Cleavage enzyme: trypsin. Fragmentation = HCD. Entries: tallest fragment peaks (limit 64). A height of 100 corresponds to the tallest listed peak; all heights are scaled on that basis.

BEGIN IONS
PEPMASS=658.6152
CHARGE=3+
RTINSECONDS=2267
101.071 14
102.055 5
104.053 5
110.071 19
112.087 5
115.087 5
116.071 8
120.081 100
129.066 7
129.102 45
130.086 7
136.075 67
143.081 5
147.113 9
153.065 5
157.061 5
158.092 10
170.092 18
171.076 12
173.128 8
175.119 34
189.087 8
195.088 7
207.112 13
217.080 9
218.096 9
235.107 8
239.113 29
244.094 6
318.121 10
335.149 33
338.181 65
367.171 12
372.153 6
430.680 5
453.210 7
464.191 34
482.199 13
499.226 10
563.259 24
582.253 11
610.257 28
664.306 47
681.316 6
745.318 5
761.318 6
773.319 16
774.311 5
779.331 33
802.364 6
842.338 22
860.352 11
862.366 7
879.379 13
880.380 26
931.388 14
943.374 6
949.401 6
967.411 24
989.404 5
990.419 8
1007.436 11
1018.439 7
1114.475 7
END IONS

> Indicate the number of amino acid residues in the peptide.
Length: 16 residues.

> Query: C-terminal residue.
Arginine (R).

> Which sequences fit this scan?
1) THQDQYSFSTDTVEC[+57.0215]R	99%

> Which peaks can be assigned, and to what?
120.081 = imm(F) | 136.075 = imm(Y) | 664.306 = y5 | 464.191 = y3 | 175.119 = y1 | 779.331 = y6 | 335.149 = y2 | 239.113 = b2 | 610.257 = b5 | 880.380 = y7 | 563.259 = y4 | 967.411 = y8 | 842.338 = b7-H2O | 110.071 = imm(H) | 773.319 = b6 | 101.071 = imm(Q) | 207.112 = int(SF-CO) | 482.199 = b4 | 367.171 = b3 | 171.076 = int(ST-H2O) | 860.352 = b7 | 158.092 = y1-NH3 | 318.121 = y2-NH3 | 217.080 = int(TD) | 189.087 = int(ST) | 235.107 = int(SF) | 862.366 = y7-H2O | 1114.475 = y9 | 244.094 = int(QD) | 372.153 = int(QDQ) | 949.401 = y8-H2O | 761.318 = y6-H2O | 989.404 = b8-H2O | 430.680 = b7(2+) | 112.087 = imm(R-NH3) | 102.055 = imm(E)